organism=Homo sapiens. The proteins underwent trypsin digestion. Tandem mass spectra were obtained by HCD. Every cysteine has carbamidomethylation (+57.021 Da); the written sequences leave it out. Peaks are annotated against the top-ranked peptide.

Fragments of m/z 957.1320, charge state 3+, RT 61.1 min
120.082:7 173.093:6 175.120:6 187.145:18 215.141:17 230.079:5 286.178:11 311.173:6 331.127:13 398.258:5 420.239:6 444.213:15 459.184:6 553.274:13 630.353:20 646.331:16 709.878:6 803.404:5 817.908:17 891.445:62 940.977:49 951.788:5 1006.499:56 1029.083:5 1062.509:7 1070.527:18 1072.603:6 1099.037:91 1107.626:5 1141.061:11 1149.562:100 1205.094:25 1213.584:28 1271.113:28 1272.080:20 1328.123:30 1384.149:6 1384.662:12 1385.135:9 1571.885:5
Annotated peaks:
mz,ion
175.120,y(1)
646.331,y(5)
553.274,y(10)++
817.908,y(15)++
891.445,y(16)++
940.977,y(17)++
1006.499,y(18)++
1070.527,y(19)++
1099.037,y(20)++
1149.562,y(21)++
1213.584,y(22)++
1271.113,y(23)++
1328.123,y(24)++
215.141,b(2)
444.213,b(4)
311.173,b(3)-H2O
187.145,a(2)
230.079,int. NN(deam)
331.127,int. TNN(deam)
459.184,int. TNN(deam)Q
120.082,imm(F)
Peptide matches:
#1 ITNN(deam)QTGQMVFSETVITSVGDEEGRR (prob. 98%)
Molecular formula: C118H193N35O46S
Source protein: Dickkopf-related protein 3 (DKK3, Q9UBP4)
Residues: 118-143
Protein's organism: Homo sapiens
Order taken from the database: I1-T2, S12-I16, T17-D21, E22-R25